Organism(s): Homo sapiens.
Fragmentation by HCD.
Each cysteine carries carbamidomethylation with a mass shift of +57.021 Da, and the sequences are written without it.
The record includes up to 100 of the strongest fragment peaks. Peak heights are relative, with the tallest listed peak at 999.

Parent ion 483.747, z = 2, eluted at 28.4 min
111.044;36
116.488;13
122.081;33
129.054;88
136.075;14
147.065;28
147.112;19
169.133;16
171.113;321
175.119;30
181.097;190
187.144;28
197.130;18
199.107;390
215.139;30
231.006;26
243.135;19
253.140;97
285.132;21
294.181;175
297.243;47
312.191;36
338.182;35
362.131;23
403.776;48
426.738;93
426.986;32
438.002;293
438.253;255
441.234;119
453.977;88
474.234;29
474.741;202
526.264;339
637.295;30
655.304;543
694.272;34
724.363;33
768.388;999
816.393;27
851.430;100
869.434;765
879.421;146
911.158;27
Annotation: y6 768.388, y7 869.434, y5 655.304, b2 199.107, y4 526.264, a2 171.113, p-H2O^2+ 474.741, b2-H2O 181.097, b3-H2O 294.181, b4 441.234, y7-H2O 851.430, b3 312.191, y2 338.182, int(TL) 215.139, y5-H2O 637.295, y1 175.119, int(TL-CO) 187.144, int(LE) 243.135, int(TL-H2O) 197.130, Imm-Y 136.075
Proposed sequence: PTLESTYR
Posterior probability: 99%
Alternatives: -
Mods: none; Elemental formula: C42H67N11O15; Bond coverage: 6 of 7; Neutral mass: 965.479 Da